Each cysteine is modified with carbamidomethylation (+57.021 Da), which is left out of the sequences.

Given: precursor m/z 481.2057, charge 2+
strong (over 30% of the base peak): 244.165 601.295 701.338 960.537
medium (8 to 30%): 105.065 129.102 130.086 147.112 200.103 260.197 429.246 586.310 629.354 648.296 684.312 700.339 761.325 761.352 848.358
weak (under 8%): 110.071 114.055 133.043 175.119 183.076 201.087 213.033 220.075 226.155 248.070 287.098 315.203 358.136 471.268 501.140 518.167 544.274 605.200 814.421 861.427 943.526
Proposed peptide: (ac)-ASCGDNAPK (confidence 99%)
Elemental formula: C37H60N12O16S | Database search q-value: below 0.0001 | Protein match: Uncharacterized protein (g.18630, A0A1B6FTU5) | Order taken from the database: none
Peak labels: 601.295 -> y6, 244.165 -> y2, 147.112 -> y1, 129.102 -> y1-H2O, 761.325 -> y7, 130.086 -> y1-NH3, 429.246 -> y4, 848.358 -> y8, 544.274 -> y5, 114.055 -> b1, 226.155 -> y2-H2O, 133.043 -> imm. C(cam), 315.203 -> y3, 183.076 -> b2-H2O, 358.136 -> internal GDNA, 287.098 -> internal GDN, 201.087 -> b2

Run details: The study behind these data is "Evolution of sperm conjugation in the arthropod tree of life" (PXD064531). Recorded for this sample: organism: Cuerna striata; material: spermatostyles (pooled from several males); extract: SDS-PAGE gel slice, in-gel tryptic digest; fraction: gel slice 4. Proteolysis: trypsin. The peptides were measured on Orbitrap Fusion Lumos.